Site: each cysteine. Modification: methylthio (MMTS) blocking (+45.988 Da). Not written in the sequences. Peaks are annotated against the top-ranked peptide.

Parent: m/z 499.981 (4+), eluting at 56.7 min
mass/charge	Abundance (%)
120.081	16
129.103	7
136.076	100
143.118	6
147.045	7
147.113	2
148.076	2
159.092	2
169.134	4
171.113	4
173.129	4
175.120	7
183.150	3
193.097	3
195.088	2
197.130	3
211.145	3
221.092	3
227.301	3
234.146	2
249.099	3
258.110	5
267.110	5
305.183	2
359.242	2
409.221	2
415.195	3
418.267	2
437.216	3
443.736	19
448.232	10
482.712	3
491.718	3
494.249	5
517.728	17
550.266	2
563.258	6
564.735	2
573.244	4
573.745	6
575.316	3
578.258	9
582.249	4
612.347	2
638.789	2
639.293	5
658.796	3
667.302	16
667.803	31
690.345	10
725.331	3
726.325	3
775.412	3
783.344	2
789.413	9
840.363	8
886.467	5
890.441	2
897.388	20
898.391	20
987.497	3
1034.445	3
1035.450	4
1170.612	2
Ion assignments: no assignments
Shortlist: none found

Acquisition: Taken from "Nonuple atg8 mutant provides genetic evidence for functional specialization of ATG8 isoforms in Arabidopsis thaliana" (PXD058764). The sample was prepared from Arabidopsis thaliana. Conditions of this sample: strain: Col-0; material: seedlings, 7-day-old; extract: streptavidin pull-down of biotinylated proteins, on-bead trypsin digest. The proteins had been digested by trypsin. Fragmentation: HCD; instrument: Orbitrap Exploris 480.